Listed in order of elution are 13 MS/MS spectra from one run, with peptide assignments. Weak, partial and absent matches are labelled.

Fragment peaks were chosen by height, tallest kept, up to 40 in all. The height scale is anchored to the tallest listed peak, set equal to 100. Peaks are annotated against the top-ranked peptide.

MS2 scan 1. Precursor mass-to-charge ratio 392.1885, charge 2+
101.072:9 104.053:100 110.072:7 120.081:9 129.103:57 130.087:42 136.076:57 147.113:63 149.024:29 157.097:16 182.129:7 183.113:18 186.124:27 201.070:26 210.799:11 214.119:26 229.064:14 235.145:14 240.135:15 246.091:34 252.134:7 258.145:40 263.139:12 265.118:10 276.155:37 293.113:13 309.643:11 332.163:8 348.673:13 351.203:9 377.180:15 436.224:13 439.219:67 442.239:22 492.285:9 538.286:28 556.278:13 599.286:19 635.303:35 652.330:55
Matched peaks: 104.053 imm. M, 129.103 y1-H2O, 130.087 y1-NH3, 136.076 imm. Y, 147.113 y1, 157.097 a2, 332.163 y3-NH3, 348.673 y6++, 436.224 y4, 599.286 y5
Likeliest peptide: SPYSMAK
Estimated confidence: 85%
Other contenders: none close
Explained intensity: 38%
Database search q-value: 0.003
Protein: Uncharacterized protein (CD630_05900, Q189D3)

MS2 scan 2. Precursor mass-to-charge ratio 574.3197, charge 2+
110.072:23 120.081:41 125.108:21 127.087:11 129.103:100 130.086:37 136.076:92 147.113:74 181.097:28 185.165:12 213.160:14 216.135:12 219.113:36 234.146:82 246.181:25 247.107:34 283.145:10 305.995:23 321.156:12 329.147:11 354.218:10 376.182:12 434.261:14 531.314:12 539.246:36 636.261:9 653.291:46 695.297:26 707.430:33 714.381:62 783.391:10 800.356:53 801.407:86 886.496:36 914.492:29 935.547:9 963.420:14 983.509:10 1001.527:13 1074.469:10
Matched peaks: 129.103 y1-H2O, 130.086 y1-NH3, 147.113 y1, 216.135 y2-H2O, 234.146 y2, 434.261 y4, 714.381 b6, 783.391 b7-H2O, 801.407 b7, 886.496 a8, 914.492 b8, 983.509 b9-H2O, 1001.527 b9
Likeliest peptide: IRSEIDSISK
Estimated confidence: 85%
Other contenders: none close
Explained intensity: 46%
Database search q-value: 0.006
Protein: Transcriptional regulator, LacI family (scrR, Q187B3)

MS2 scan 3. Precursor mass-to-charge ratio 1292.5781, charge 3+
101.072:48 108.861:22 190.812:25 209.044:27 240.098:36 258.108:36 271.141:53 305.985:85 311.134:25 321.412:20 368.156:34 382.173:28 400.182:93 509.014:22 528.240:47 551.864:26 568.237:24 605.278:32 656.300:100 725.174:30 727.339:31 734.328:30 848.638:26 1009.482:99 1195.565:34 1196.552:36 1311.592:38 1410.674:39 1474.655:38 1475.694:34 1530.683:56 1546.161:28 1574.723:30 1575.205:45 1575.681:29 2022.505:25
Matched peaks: none
Likeliest peptide: unassigned

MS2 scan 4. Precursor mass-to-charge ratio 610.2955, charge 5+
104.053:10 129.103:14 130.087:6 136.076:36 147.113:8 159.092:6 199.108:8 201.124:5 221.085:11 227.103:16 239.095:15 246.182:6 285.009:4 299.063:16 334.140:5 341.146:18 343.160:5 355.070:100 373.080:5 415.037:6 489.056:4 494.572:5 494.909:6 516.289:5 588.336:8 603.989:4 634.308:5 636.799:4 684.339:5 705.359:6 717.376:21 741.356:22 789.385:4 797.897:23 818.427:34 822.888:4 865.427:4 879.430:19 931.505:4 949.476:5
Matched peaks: none
Likeliest peptide: unknown

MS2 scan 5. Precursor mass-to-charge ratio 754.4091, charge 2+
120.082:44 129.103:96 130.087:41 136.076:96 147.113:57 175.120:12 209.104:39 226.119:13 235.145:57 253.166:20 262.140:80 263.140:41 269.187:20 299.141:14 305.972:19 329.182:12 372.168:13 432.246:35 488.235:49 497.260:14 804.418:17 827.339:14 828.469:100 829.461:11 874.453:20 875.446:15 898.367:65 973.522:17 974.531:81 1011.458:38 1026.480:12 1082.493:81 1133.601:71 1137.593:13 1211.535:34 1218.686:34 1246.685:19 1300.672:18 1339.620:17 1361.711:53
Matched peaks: 120.082 imm. F, 129.103 y1-H2O, 130.087 y1-NH3, 147.113 y1, 253.166 b2-NH3, 262.140 y2, 432.246 y4, 828.469 b8, 1026.480 y10, 1133.601 b11, 1218.686 a12, 1246.685 b12, 1361.711 b13
Likeliest peptide: IRVISGSDFTGLDK
Estimated confidence: 90%
Other contenders: none close
Explained intensity: 44%
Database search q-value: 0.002
Protein: Pyridoxal phosphate-dependent transferase (CD630_25020, Q182I8)

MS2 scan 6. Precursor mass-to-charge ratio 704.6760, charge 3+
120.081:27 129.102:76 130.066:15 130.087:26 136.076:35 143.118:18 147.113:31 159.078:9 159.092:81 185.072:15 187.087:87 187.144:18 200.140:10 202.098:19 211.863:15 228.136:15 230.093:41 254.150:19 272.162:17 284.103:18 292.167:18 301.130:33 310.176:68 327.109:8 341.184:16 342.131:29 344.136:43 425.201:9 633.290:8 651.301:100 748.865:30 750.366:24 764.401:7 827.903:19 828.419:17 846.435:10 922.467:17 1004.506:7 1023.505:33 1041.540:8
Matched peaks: none
Likeliest peptide: unidentified

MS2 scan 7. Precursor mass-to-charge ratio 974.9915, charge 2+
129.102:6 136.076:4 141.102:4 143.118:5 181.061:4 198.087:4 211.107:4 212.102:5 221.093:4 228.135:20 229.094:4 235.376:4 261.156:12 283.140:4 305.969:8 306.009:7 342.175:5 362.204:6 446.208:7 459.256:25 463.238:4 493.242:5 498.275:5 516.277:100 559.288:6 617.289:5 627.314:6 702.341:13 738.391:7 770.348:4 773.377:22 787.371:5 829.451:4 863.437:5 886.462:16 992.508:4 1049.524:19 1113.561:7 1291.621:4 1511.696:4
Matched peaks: none
Likeliest peptide: unassigned

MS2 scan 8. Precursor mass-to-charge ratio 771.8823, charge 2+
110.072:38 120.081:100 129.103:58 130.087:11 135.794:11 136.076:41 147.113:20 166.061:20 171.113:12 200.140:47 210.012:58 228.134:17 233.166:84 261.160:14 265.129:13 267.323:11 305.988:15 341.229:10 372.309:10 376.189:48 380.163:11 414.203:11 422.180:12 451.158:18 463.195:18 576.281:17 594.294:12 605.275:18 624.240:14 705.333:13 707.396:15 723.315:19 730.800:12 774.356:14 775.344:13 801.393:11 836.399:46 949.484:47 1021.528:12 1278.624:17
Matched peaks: none
Likeliest peptide: no peptide assigned

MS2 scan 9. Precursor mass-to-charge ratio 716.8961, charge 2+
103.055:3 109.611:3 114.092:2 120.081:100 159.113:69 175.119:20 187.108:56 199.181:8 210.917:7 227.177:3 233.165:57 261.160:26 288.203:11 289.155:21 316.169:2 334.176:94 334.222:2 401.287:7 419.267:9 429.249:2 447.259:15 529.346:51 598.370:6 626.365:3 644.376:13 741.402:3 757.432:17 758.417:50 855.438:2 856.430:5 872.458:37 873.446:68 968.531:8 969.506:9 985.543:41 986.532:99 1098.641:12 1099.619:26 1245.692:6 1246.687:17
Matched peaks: none
Likeliest peptide: unidentified

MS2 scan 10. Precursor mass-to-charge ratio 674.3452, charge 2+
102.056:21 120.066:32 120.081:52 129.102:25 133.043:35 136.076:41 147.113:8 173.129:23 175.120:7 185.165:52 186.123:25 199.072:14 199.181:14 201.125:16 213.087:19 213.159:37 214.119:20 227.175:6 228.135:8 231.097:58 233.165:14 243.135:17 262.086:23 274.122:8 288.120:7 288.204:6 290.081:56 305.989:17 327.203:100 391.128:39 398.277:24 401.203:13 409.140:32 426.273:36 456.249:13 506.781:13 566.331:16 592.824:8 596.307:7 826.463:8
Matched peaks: 102.056 y1-H2O, 120.066 y1, 133.043 imm. C(cam), 185.165 a2, 186.123 internal-NV-CO, 213.159 b2, 214.119 internal-NV, 228.135 internal-IN, 231.097 y2-H2O, 243.135 internal-IE, 262.086 internal-C[+57.0215]E-CO, 274.122 internal-IC[+57.0215], 288.120 internal-ESA, 290.081 internal-C[+57.0215]E, 327.203 b3, 391.128 y3-H2O, 398.277 a4, 401.203 internal-IESA, 409.140 y3, 426.273 b4, 456.249 internal-NVIE, 826.463 b8
Likeliest peptide: VINVIESAIC[+57.0215]ET
Estimated confidence: 90%
Other contenders: none close
Explained intensity: 68%
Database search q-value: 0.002
Protein: Uncharacterized protein (CD630_23400, Q185L5)

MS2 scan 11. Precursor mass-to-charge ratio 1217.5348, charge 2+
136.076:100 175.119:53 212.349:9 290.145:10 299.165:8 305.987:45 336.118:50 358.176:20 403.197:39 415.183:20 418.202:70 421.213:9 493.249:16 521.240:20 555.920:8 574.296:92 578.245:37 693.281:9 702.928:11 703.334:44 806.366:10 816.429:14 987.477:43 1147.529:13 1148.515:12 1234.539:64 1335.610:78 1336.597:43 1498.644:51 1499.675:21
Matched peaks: none
Likeliest peptide: no peptide assigned

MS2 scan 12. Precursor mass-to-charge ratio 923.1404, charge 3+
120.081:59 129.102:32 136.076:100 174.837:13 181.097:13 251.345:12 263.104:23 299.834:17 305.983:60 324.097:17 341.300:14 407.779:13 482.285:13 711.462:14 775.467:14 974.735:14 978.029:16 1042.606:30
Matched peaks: none
Likeliest peptide: no reliable match

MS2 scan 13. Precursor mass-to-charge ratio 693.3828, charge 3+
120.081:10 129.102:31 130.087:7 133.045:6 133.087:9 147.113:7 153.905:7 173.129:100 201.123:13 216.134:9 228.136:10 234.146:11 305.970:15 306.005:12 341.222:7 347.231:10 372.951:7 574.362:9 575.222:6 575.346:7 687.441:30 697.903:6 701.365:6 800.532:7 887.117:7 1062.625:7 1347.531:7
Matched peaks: 120.081 imm. F, 129.102 y1-H2O, 130.087 y1-NH3, 147.113 y1, 173.129 a2, 201.123 b2, 216.134 y2-H2O, 228.136 internal-LN, 234.146 y2, 341.222 internal-ILN, 347.231 y3, 574.362 y5, 687.441 y6, 800.532 y7, 1062.625 y9
Likeliest peptide: SLSKDKLEDFDILNLLSK
Estimated confidence: 90%
Other contenders: none close
Explained intensity: 74%
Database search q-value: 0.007
Protein: Thiamine biosynthesis protein ThiH (thiH_2, A0AAX3H2J0)

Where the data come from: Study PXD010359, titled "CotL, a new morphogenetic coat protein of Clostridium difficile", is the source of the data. Taxonomy: Clostridioides difficile 630. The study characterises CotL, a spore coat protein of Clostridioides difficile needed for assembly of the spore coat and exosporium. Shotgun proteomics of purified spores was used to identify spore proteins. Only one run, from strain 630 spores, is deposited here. Sample conditions: strain: 630; material: spores; extract: total spore proteins, urea 8 M. Digestion protease: trypsin. These are HCD spectra acquired on Q Exactive HF.